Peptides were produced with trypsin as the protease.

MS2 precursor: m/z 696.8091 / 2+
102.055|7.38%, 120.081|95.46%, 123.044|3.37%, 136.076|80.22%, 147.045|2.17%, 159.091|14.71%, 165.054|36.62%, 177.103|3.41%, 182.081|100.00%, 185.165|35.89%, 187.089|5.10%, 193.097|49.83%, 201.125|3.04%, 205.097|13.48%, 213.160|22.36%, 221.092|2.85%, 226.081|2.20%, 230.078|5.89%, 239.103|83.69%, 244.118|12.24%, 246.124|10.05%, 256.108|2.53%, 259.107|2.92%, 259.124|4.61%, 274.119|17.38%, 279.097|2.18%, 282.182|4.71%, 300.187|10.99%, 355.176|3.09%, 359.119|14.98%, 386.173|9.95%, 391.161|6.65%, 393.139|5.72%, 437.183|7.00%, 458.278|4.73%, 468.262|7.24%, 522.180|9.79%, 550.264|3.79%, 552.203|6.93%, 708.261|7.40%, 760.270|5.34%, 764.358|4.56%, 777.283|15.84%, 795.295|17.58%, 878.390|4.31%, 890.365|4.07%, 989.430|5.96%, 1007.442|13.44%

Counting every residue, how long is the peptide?
It contains 11 residues.

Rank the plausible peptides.
LVSWYDNEFGY (confidence 0.99)

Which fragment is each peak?
102.055 Imm-E; 120.081 Imm-F; 136.076 Imm-Y; 159.091 Imm-W; 177.103 FG-28 internal; 182.081 y1; 185.165 a2; 205.097 FG internal; 213.160 b2; 221.092 y2-18; 230.078 DN internal; 239.103 y2; 246.124 SW-28 internal; 256.108 SW-18 internal; 274.119 SW internal; 279.097 YD internal; 282.182 b3-18; 300.187 b3; 359.119 DNE internal; 386.173 y3; 391.161 NEF internal; 393.139 YDN internal; 437.183 SWY internal; 468.262 b4-18; 522.180 YDNE internal; 764.358 b6; 878.390 b7; 989.430 b8-18; 1007.442 b8

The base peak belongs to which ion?
The m/z 182.081 peak is y1, meaning the last residue (Y), charge 1+.

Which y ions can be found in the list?
y1, y2 and y3.

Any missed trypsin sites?
Zero missed sites.

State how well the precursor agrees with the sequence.
The m/z calculates to 696.8090, so the error is +0.2 ppm.